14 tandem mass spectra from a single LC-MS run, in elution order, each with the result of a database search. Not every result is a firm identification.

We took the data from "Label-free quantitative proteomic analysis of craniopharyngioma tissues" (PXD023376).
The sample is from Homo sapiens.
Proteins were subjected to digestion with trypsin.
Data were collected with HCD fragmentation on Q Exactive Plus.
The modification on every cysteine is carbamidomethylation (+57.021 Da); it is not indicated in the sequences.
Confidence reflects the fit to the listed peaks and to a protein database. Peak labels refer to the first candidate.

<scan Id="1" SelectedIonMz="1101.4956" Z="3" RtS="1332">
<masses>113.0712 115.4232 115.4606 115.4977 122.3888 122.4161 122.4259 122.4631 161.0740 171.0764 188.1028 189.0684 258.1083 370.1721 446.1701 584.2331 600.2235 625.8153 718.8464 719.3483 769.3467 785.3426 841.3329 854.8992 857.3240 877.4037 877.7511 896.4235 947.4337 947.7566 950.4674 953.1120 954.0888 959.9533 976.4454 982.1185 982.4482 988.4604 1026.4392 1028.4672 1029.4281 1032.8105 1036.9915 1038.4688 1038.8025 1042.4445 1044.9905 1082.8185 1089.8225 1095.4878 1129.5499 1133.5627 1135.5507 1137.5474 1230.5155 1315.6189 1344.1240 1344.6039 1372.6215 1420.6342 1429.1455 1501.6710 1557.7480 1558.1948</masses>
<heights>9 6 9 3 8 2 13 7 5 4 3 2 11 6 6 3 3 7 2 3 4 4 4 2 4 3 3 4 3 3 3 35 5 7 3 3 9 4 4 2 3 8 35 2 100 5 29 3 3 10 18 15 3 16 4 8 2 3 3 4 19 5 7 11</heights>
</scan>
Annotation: 950.4674 [y10] | 625.8153 [y13++ +SGR] | 718.8464 [y15++ +GE] | 854.8992 [y18++ +GSQ] | 959.9533 [y20++ +PP[+15.9949]] | 988.4604 [y21++ +G] | 1036.9915 [y22++ +P] | 1129.5499 [y24++ +GK] | 1315.6189 [y28++] | 1344.1240 [y29++ +G] | 1372.6215 [y30++ +G] | 1429.1455 [y31++ +P[+15.9949]] | 1038.8025 [y34+++ +P[+15.9949]GS] | 189.0684 [b2 +GM] | 446.1701 [b5 +P[+15.9949]GS] | 1230.5155 [b14] | 1028.4672 [y22-NH3++] | 1420.6342 [y31-NH3++] | 161.0740 [a2] | 1095.4878 [precursor-H2O+++] | 258.1083 [int(P[+15.9949]GS)] | 719.3483 [y15++ iso1]
Proposed peptide: GMP[+15.9949]GSP[+15.9949]GGP[+15.9949]GSDGKPGPP[+15.9949]GSQGESGRP[+15.9949]GPP[+15.9949]GPSGPR
How sure: 30%
Other candidates: none close

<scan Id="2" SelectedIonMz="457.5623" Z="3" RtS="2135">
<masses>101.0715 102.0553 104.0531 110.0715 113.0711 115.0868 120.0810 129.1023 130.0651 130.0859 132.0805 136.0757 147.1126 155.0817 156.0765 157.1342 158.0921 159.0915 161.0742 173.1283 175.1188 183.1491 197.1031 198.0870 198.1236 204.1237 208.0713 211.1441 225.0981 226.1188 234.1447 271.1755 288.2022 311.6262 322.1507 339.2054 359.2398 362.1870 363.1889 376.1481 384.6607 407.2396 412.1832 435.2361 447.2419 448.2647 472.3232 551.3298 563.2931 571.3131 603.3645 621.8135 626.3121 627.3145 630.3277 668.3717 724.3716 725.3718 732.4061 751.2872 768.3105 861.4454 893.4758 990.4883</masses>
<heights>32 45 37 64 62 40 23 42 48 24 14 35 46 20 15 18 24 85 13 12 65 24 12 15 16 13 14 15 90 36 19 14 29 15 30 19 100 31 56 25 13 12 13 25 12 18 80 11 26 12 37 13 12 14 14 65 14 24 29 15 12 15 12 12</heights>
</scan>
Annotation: 175.1188 [y1 +R] | 288.2022 [y2 +L] | 359.2398 [y3 +A] | 472.3232 [y4 +L] | 603.3645 [y5 +M] | 732.4061 [y6 +E] | 861.4454 [y7 +E] | 990.4883 [y8 +E] | 768.3105 [b6] | 384.6607 [b6++] | 158.0921 [y1-NH3] | 271.1755 [y2-NH3] | 226.1188 [b2-H2O] | 311.6262 [b5-NH3++] | 751.2872 [b6-NH3] | 376.1481 [b6-NH3++] | 102.0553 [immonium E] | 104.0531 [immonium M] | 110.0715 [immonium H]
Proposed peptide: KN[+0.9840]HEEEMLALR
How sure: 90%
Other candidates: none close
Mods: deamidation on N2
Molecular formula: C57H95N17O20S
Calculated monoisotopic mass: 1369.6660 Da
Protein: Keratin, type I cytoskeletal 16 (KRT16, P08779)

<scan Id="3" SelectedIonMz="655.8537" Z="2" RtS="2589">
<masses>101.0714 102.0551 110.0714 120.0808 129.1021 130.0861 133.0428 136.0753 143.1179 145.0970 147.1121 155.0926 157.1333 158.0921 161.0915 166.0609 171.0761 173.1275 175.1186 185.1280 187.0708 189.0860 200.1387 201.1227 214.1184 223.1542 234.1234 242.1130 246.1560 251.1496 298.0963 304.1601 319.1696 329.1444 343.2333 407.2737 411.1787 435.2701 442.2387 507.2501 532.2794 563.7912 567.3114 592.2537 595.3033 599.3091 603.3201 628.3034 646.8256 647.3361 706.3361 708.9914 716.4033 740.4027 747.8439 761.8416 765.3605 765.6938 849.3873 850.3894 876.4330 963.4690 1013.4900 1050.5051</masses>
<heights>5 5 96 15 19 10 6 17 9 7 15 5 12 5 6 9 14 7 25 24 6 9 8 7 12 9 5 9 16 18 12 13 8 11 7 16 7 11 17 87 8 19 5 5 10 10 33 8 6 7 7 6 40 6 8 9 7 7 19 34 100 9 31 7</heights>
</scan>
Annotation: 175.1186 [y1 +R] | 319.1696 [y3 +GS] | 532.2794 [y5 +NV] | 603.3201 [y6 +A] | 716.4033 [y7 +I] | 876.4330 [y8 +C] | 1013.4900 [y9 +H] | 507.2501 [y9++] | 563.7912 [y10++ +L] | 599.3091 [y11++ +A] | 185.1280 [b2 +LA] | 435.2701 [b4 +LH] | 595.3033 [b5 +C] | 158.0921 [y1-NH3] | 157.1333 [a2] | 407.2737 [a4] | 647.3361 [precursor-NH3++] | 214.1184 [int(NV)] | 223.1542 [int(LH-CO)] | 251.1496 [int(LH)] | 298.0963 [int(HC)] | 411.1787 [int(LHC)] | 110.0714 [immonium H] | 133.0428 [immonium C(cam)]
Proposed peptide: LALHCIANVGSR
How sure: 99%
Other candidates: none close
Mods: only the fixed ones
Molecular formula: C55H95N19O16S
Calculated monoisotopic mass: 1309.6925 Da
Protein: AP-2 complex subunit alpha-1 (AP2A1, O95782)
Cleavage: one end was not made by the enzyme

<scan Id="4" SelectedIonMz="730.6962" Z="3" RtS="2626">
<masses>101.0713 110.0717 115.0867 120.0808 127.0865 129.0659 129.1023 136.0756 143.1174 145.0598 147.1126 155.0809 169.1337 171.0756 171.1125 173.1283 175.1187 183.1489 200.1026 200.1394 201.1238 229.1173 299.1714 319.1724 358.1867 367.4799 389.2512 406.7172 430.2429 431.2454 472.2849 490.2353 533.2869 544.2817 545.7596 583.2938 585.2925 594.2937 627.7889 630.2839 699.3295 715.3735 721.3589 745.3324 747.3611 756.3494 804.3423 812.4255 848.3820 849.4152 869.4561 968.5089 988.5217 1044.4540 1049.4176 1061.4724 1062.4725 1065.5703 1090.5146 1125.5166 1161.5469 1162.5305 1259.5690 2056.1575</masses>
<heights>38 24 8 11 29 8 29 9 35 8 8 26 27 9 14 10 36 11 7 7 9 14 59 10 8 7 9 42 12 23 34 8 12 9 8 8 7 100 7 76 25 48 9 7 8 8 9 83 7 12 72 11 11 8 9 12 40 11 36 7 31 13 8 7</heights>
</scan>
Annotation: 175.1187 [y1 +R] | 715.3735 [y7] | 358.1867 [y7++] | 812.4255 [y8 +P] | 406.7172 [y8++] | 869.4561 [y9 +G] | 968.5089 [y10 +V] | 1065.5703 [y11 +P] | 533.2869 [y11++] | 129.0659 [b2 +GA] | 1125.5166 [b13] | 585.2925 [y6-NH3] | 101.0713 [a2] | 299.1714 [int(P[+15.9949]GK)]
Proposed peptide: GAP[+15.9949]GKDGEVGPSGPVGPP[+15.9949]GLAGER
How sure: 35%
Other candidates: GAPGKDGEVGP[+15.9949]SGPVGPP[+15.9949]GLAGER (5%)

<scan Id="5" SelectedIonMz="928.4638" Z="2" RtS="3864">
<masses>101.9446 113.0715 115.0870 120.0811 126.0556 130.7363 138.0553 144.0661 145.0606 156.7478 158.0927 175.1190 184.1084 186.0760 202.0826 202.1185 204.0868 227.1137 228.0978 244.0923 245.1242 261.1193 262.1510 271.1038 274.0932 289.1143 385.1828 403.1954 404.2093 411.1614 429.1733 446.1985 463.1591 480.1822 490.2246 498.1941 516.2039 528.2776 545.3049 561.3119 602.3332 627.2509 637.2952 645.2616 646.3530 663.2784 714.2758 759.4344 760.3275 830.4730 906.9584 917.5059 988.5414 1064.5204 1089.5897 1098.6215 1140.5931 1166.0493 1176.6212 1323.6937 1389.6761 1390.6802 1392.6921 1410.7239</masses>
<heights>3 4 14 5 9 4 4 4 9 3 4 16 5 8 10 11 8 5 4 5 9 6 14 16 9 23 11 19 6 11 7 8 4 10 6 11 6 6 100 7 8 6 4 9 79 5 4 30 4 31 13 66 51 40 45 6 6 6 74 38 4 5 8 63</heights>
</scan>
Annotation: 175.1190 [y1 +R] | 262.1510 [y2 +S] | 545.3049 [y5 +PSV] | 646.3530 [y6 +T] | 759.4344 [y7 +I] | 830.4730 [y8 +A] | 917.5059 [y9 +S] | 988.5414 [y10 +A] | 1089.5897 [y11 +T] | 1176.6212 [y12 +S] | 1323.6937 [y13 +F] | 1410.7239 [y14 +S] | 145.0606 [b2 +SG] | 202.0826 [b3 +G] | 289.1143 [b4 +S] | 446.1985 [b5 +R[+0.9840]] | 158.0927 [y1-NH3] | 245.1242 [y2-NH3] | 528.2776 [y5-NH3] | 271.1038 [b4-H2O] | 429.1733 [b5-NH3] | 516.2039 [b6-NH3] | 663.2784 [b7-NH3] | 261.1193 [a4] | 120.0811 [immonium F]
Proposed peptide: SGGSR[+0.9840]SFSTASAITPSVSR
How sure: 90%
Other candidates: none close
Mods: citrullination on R5
Molecular formula: C76H126N24O30
Calculated monoisotopic mass: 1854.9072 Da
Protein: Keratin, type II cytoskeletal 5 (KRT5, P13647)

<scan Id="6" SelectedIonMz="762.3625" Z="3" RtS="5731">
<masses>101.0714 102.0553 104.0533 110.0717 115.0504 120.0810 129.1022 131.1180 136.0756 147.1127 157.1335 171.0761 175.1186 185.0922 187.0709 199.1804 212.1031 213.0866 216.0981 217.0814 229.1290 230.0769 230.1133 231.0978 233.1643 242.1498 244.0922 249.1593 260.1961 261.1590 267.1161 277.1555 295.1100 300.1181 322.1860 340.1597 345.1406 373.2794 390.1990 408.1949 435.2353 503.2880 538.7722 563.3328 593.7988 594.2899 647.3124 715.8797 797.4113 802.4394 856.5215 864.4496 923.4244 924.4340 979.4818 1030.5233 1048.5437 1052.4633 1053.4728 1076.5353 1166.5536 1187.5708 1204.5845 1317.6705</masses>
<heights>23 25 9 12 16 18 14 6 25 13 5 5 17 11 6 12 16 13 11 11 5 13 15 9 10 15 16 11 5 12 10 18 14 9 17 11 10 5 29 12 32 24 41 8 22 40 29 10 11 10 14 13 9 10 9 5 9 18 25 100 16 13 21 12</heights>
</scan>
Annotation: 175.1186 [y1 +R] | 435.2353 [y3 +PY] | 563.3328 [y4 +K] | 864.4496 [y7 +SS[+27.9949]V] | 979.4818 [y8 +D] | 1076.5353 [y9 +P] | 538.7722 [y9++] | 1204.5845 [y10 +Q] | 1317.6705 [y11 +I] | 715.8797 [y12++ +L] | 797.4113 [y13++ +Y] | 115.0504 [b2 +GG] | 244.0922 [b3 +E] | 345.1406 [b4 +T] | 1187.5708 [y10-NH3] | 593.7988 [y10-H2O++] | 594.2899 [y10-NH3++] | 216.0981 [a3] | 185.0922 [int(PD-CO)] | 187.0709 [int(GE)] | 213.0866 [int(PD)] | 217.0814 [int(SE)] | 231.0978 [int(ET)] | 242.1498 [int(IQ)] | 249.1593 [int(YL-CO)] | 267.1161 [int(MY-CO)] | 277.1555 [int(YL)] | 295.1100 [int(MY)] | 300.1181 [int(PDS)] | 408.1949 [int(MYL)] | 101.0714 [immonium Q] | 102.0553 [immonium E] | 104.0533 [immonium M] | 136.0756 [immonium Y]
Proposed peptide: GGETSEMYLIQPDSS[+27.9949]VKPYR
How sure: 45%
Other candidates: GGETSEMYLIQPDS[+27.9949]SVKPYR (45%)
Protein: Fibrinogen beta chain (FGB, P02675)

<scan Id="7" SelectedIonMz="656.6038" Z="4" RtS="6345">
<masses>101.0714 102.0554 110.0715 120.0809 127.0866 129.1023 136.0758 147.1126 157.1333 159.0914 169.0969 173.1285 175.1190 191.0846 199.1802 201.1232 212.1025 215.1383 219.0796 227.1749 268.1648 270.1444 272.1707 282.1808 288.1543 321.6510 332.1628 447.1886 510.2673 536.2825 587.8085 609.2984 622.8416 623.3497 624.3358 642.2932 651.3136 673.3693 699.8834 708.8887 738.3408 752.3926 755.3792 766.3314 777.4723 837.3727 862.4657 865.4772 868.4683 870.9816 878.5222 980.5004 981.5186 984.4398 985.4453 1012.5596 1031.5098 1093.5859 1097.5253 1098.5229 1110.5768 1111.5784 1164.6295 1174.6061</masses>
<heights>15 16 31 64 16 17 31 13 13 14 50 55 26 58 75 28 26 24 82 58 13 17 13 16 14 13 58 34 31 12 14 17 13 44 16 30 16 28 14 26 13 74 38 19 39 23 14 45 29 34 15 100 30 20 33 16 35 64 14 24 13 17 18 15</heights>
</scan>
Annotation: 175.1190 [y1 +R] | 777.4723 [y7] | 878.5222 [y8 +T] | 622.8416 [y12++] | 673.3693 [y13++ +T] | 708.8887 [y14++ +A] | 870.9816 [y17++ +PNL] | 227.1749 [b2 +LL] | 980.5004 [b9] | 699.8834 [y14-H2O++] | 862.4657 [y17-NH3++] | 199.1802 [a2] | 102.0554 [immonium E] | 110.0715 [immonium H]
Proposed peptide: LLLEN[+0.9840]NANPNLATTAGHTPLHIAAR
How sure: 30%
Other candidates: LLLENN[+0.9840]ANPNLATTAGHTPLHIAAR (25%); LLLENNAN[+0.9840]PNLATTAGHTPLHIAAR (25%)

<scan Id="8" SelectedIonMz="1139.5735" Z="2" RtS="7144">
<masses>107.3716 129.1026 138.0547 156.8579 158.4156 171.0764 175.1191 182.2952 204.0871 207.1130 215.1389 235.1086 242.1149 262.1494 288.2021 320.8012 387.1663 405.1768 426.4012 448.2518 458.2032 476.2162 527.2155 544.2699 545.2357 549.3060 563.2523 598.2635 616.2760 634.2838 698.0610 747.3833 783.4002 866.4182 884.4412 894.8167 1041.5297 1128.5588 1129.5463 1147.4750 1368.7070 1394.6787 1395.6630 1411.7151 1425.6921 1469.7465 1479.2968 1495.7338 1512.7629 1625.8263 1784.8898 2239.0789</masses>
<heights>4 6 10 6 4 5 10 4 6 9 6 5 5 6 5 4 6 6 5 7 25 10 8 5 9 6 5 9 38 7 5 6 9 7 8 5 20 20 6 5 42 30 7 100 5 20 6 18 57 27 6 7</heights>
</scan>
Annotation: 175.1191 [y1 +R] | 262.1494 [y2 +S] | 448.2518 [y4 +SV] | 549.3060 [y5 +T] | 783.4002 [y7 +SF] | 884.4412 [y8 +T] | 235.1086 [b2 +SF] | 866.4182 [b9] | 747.3833 [b15++] | 405.1768 [b4-H2O] | 476.2162 [b5-H2O] | 563.2523 [b6-H2O] | 634.2838 [b7-H2O] | 207.1130 [a2]
Proposed peptide: SFSTASAITPSVSRTSFTSVSR with an M+2 precursor
How sure: 90%
Other candidates: none close
Mods: none
Molecular formula: C97H158N28O35
Calculated monoisotopic mass: 2275.1444 Da
Protein: Keratin, type II cytoskeletal 5 (KRT5, P13647)

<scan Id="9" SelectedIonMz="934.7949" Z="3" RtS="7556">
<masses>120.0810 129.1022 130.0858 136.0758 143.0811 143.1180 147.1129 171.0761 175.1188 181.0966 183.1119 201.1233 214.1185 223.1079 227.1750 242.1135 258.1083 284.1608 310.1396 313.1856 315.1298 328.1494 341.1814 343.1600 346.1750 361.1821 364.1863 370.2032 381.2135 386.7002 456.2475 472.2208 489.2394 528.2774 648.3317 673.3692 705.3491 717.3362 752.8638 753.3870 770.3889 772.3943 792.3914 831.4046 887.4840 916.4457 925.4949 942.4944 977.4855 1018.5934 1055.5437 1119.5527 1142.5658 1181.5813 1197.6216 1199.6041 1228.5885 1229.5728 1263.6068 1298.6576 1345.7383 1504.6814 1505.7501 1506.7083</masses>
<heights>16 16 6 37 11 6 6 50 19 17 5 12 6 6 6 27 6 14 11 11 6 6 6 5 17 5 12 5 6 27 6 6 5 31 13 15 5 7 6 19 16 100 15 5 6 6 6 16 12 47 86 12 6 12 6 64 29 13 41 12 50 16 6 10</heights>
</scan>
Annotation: 175.1188 [y1 +R] | 361.1821 [y3 +GE] | 181.0966 [y3++] | 489.2394 [y4 +Q] | 772.3943 [y7 +P[+15.9949]GL] | 386.7002 [y7++] | 942.4944 [y9 +GL] | 1055.5437 [y10 +P[+15.9949]] | 528.2774 [y10++] | 1142.5658 [y11 +S] | 1199.6041 [y12 +G] | 1298.6576 [y13 +V] | 770.3889 [y16++ +P[+15.9949]GA] | 977.4855 [y20++] | 258.1083 [b3 +GSP[+15.9949]] | 315.1298 [b4 +G] | 792.3914 [b9] | 1263.6068 [b14] | 1504.6814 [b17 +P[+15.9949]GA] | 472.2208 [y4-NH3] | 1181.5813 [y12-H2O] | 705.3491 [y15-NH3++] | 831.4046 [b10-H2O] | 143.0811 [int(P[+15.9949]G-CO)] | 171.0761 [int(P[+15.9949]G)] | 242.1135 [int(P[+15.9949]GA)] | 284.1608 [int(P[+15.9949]GL)] | 341.1814 [int(P[+15.9949]GAV)] | 381.2135 [int(P[+15.9949]GPI)] | 120.0810 [immonium F]
Proposed peptide: GSP[+15.9949]GPP[+15.9949]GPIGPP[+15.9949]GFP[+15.9949]GAVGSP[+15.9949]GLP[+15.9949]GLQGER
How sure: 30%
Other candidates: none close

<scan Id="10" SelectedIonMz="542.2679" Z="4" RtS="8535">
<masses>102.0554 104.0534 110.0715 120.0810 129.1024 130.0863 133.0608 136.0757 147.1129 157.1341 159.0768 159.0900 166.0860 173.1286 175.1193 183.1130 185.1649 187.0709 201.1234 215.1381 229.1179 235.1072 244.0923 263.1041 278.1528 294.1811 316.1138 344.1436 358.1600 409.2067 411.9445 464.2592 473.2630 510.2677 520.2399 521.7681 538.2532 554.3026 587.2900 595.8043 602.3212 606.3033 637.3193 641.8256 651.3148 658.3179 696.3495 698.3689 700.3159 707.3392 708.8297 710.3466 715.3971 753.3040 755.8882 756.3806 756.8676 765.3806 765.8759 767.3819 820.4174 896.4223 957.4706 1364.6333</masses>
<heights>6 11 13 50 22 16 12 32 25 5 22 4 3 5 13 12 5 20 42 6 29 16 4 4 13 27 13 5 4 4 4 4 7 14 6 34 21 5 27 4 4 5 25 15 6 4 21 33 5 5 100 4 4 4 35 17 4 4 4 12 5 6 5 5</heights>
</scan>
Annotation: 147.1129 [y1 +K] | 294.1811 [y2 +F] | 409.2067 [y3 +D] | 538.2532 [y4 +E] | 637.3193 [y5 +V] | 658.3179 [b6] | 464.2592 [b8++ +LR] | 521.7681 [b9++ +N[+0.9840]] | 587.2900 [b10++ +M] | 651.3148 [b11++ +Q] | 708.8297 [b12++ +D] | 765.3806 [b13++ +L] | 129.1024 [y1-H2O] | 130.0863 [y1-NH3] | 520.2399 [y4-H2O] | 700.3159 [b12-NH3++] | 756.3806 [b13-H2O++] | 756.8676 [b13-NH3++] | 201.1234 [int(LD-CO)] | 229.1179 [int(LD)] | 235.1072 [int(DF-CO)] | 244.0923 [int(QD)] | 263.1041 [int(DF)] | 344.1436 [int(VED)] | 102.0554 [immonium E] | 104.0534 [immonium M] | 120.0810 [immonium F] | 765.8759 [b13++ iso1]
Proposed peptide: GRLDSELRN[+0.9840]MQDLVEDFK
How sure: 98%
Other candidates: none close
Mods: deamidation on N9
Molecular formula: C91H148N26O33S
Calculated monoisotopic mass: 2165.0423 Da
Protein: Keratin, type II cytoskeletal 5 (KRT5, P13647)

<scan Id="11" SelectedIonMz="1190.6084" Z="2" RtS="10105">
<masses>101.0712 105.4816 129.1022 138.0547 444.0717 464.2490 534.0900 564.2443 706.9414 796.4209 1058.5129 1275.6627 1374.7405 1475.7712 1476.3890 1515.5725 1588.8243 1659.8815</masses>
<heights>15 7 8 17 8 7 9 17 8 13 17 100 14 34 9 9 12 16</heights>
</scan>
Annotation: 1275.6627 [y11] | 1374.7405 [y12 +V] | 1475.7712 [y13 +T] | 1659.8815 [y15 +AL] | 129.1022 [y1-H2O] | 101.0712 [immonium Q]
Proposed peptide: GSQ[+0.9840]QYRALTVPELTQQVFDAK
How sure: 25%
Other candidates: GSQQ[+0.9840]YRALTVPELTQQVFDAK (20%); GSQQYRALTVPELTQQVFDAK with an M+1 precursor (10%)

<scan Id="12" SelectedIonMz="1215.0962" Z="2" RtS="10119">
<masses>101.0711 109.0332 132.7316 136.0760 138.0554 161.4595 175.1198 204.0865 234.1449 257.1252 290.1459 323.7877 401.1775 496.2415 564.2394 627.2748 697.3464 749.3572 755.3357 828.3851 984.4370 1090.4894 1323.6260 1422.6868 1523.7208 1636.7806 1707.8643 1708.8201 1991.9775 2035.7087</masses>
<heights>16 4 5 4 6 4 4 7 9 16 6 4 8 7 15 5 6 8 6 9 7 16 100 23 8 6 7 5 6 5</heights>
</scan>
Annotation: 234.1449 [y2 +SK] | 496.2415 [y4 +FD] | 627.2748 [y5 +M] | 755.3357 [y6 +Q] | 984.4370 [y8 +TQ] | 1323.6260 [y11 +PEL] | 1422.6868 [y12 +V] | 1523.7208 [y13 +T] | 1707.8643 [y15 +AL] | 401.1775 [b4] | 564.2394 [b5 +Y] | 257.1252 [int(QQ)] | 697.3464 [int(PELTQQ)] | 101.0711 [immonium Q] | 136.0760 [immonium Y]
Proposed peptide: GSQQYRALTVPELTQQMFDSK with an M+2 precursor
How sure: 70%
Other candidates: GSQ[+0.9840]QYRALTVPELTQQMFDSK with an M+1 precursor (10%); GSQQ[+0.9840]YRALTVPELTQQMFDSK with an M+1 precursor (10%)

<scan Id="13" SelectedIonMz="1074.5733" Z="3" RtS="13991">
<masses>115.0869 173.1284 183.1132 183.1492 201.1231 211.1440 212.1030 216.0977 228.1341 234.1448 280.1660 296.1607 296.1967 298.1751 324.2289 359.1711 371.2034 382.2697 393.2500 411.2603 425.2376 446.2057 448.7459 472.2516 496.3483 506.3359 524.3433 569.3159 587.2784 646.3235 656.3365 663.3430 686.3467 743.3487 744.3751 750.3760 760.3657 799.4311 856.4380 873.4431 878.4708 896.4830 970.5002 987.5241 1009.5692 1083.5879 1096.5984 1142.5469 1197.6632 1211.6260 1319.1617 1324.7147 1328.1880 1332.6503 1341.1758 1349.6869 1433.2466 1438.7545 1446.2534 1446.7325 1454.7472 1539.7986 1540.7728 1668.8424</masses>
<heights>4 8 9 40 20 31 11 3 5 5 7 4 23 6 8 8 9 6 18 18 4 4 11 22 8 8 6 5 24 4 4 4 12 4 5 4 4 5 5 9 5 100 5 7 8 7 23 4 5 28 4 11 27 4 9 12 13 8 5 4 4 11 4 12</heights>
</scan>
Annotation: 234.1448 [y2 +SK] | 371.2034 [y3 +H] | 472.2516 [y4 +T] | 587.2784 [y5 +D] | 686.3467 [y6 +V] | 799.4311 [y7 +L] | 896.4830 [y8 +P] | 448.7459 [y8++] | 1009.5692 [y9 +L] | 1096.5984 [y10 +S] | 1211.6260 [y11 +D] | 1324.7147 [y12 +L] | 1438.7545 [y13 +N] | 1539.7986 [y14 +T] | 1668.8424 [y15 +E] | 1349.6869 [y24++] | 1454.7472 [y26++ +PL] | 201.1231 [b2 +IS] | 411.2603 [b4 +LP] | 524.3433 [b5 +L] | 878.4708 [y8-H2O] | 1341.1758 [y24-NH3++] | 1446.2534 [y26-NH3++] | 183.1132 [b2-H2O] | 296.1967 [b3-H2O] | 393.2500 [b4-H2O] | 506.3359 [b5-H2O] | 173.1284 [a2] | 496.3483 [a5] | 183.1492 [int(LP-CO)] | 211.1440 [int(LP)] | 212.1030 [int(PN)] | 216.0977 [int(TN)] | 228.1341 [int(LN)] | 280.1660 [int(SLP-H2O)] | 298.1751 [int(SLP)] | 324.2289 [int(LPL)] | 359.1711 [int(PNF)] | 425.2376 [int(PLVD)] | 446.2057 [int(PNFS)] | 646.3235 [int(PNFSSL)] | 656.3365 [int(PLPNFS)] | 663.3430 [int(PLVDTH)]
Proposed peptide: ISLPLPNFSSLNLR[+0.9840]ETNLDSLPLVDTHSK
How sure: 90%
Other candidates: none close
Mods: citrullination on R14
Molecular formula: C143H233N37O47
Calculated monoisotopic mass: 3220.6980 Da
Protein: Vimentin (VIM, P08670)

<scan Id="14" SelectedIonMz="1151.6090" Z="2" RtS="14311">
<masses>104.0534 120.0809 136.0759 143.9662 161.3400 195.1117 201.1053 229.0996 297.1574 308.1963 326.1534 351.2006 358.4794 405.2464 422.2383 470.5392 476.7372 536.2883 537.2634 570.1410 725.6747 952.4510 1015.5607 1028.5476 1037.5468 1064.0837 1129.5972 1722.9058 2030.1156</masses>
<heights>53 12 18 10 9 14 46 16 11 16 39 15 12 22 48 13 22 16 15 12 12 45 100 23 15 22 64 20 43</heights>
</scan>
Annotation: 351.2006 [y3 +GFK] | 422.2383 [y4 +A] | 537.2634 [y5 +N[+0.9840]] | 229.0996 [b2 +MP] | 326.1534 [b3 +P] | 536.2883 [b5 +PL] | 201.1053 [a2] | 308.1963 [int(PPL)] | 405.2464 [int(PPPL)] | 104.0534 [immonium M] | 120.0809 [immonium F]
Proposed peptide: MPPPLPTRVDFSLAGALN[+0.9840]AGFK with an M+2 precursor
How sure: 60%
Other candidates: none close